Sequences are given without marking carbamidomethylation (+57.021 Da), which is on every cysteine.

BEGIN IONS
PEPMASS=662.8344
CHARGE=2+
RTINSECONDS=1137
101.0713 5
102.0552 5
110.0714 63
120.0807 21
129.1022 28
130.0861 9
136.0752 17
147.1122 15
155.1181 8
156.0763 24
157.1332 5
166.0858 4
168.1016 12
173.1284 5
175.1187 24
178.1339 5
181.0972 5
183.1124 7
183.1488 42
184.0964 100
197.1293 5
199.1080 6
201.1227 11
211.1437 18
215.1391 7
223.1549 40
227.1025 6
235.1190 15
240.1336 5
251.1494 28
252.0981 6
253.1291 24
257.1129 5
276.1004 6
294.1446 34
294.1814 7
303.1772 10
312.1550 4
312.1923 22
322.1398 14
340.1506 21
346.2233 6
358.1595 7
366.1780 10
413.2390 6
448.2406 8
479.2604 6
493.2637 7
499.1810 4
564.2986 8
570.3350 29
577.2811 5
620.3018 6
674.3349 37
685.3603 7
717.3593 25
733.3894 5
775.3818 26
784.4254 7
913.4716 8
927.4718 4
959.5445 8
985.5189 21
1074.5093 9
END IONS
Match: (-17.03)-QK(+100.02)PITPETAEK
Certainty: 99%
Modified residues: cyclisation to pyroglutamate on the N-terminus and succinylation on K2 | Chemical formula: C58H93N13O22 | Calculated mass: 1323.6558 Da | Error: -1.2 ppm | From protein: Cell division control protein 42 homolog (Cdc42, P60766) | Protein positions: 134-144
Matched peaks:
147.1122: y(1) +K
448.2406: y(4) +TAE
577.2811: y(5) +E
674.3349: y(6) +P
775.3818: y(7) +T
985.5189: y(9) +PI
493.2637: y(9)^2+
340.1506: b(2) +(-17.03)-QK(+100.02)
129.1022: y(1)-H2O
130.0861: y(1)-NH3
322.1398: b(2)-H2O
312.1550: a(2)
101.0713: imm Q
102.0552: imm E

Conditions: Derived from Mus musculus. Experimental condition: strain: C57BL/6; material: brain tissue; treatment: sham (saline injection); time: 3 days after surgery; extract: succinyllysine-enriched peptides. Proteins were proteolysed with trypsin. The mass spectrometer used was Q Exactive HF, with HCD as the fragmentation method.